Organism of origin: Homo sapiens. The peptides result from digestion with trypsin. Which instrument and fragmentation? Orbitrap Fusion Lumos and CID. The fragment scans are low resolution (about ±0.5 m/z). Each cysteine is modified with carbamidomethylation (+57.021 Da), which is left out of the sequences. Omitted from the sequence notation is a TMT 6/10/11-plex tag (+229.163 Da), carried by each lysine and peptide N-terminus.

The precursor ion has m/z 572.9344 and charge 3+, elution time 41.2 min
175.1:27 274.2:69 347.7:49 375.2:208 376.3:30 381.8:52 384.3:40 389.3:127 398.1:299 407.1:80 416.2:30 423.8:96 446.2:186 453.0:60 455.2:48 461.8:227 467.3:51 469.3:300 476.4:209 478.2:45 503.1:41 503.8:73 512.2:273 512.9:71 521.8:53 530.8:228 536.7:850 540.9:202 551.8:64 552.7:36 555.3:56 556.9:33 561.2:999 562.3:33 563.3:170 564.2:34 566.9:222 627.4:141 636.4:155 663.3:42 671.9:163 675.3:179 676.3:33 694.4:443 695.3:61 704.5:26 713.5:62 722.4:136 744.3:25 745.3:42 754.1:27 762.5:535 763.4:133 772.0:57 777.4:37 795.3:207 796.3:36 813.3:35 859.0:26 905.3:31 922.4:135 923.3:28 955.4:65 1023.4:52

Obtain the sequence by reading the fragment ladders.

Precursor record: m/z 572.9344 | charge 3+ | neutral mass 1715.781 Da.

y series from the C-terminal end, starting value H2O + H+ (19.018):
y1 175.1: +156.1 = R
y2 274.2: +99.1 = V
y3 375.2: +101.0 = T
y4 446.2: +71.0 = A
y5 561.2: +115.0 = D
y6 675.3: +114.1 = N
y7 762.5: +87.2 = S
y8 922.4: +159.9 = C(+57.02)
y9 1023.4: +101.0 = T
How far from the last y ion to MH+? 693.4 = a gap of unknown composition

b ladder as read from the N-terminus, with a proton (1.007) as the base:
b 416.2: +415.2 = a gap consistent with W, or A + D, or E + G, or S + V, after taking off the terminal +229.16
b 563.3: +147.1 = F
b 694.4: +131.1 = M
b 795.3: +100.9 = T
b 955.4: +160.1 = C(+57.02)

These steps get as far as <gap 415.2>FMTCSNDATVR, leaving the gaps open.

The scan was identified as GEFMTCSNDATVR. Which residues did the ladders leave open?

[TMT6plex]-GE accounts for the 415.2 gap (calc. 415.227).
Total: 1715.781 Da calculated, 1715.781 Da from the precursor.

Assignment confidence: high
Interpreted peaks: y(1)+ (175.1); y(2)+ (274.2); y(3)+ (375.2); y(4)+ (446.2); y(5)+ (561.2); y(6)+ (675.3); y(7)+ (762.5); y(7)++ (381.8); y(8)+ (922.4); y(8)++ (461.8); y(9)+ (1023.4); y(9)++ (512.2); b(2)+ (416.2); b(3)+ (563.3); b(4)+ (694.4); b(5)+ (795.3); b(6)+ (955.4); b(6)++ (478.2); b(7)++ (521.8); b(9)++ (636.4); b(10)++ (671.9); b(11)++ (722.4); b(12)++ (772.0); y(7)-H2O+ (744.3); y(7)-NH3+ (745.3); b(5)-H2O+ (777.4); b(6)-H2O++ (469.3); b(9)-H2O++ (627.4); precursor-H2O+++ (566.9); y(3)+ isotope (376.3); y(5)+ isotope (562.3); b(3)+ isotope (564.2); b(4)+ isotope (695.3); y(7)+ isotope (763.4); b(5)+ isotope (796.3); y(8)+ isotope (923.3)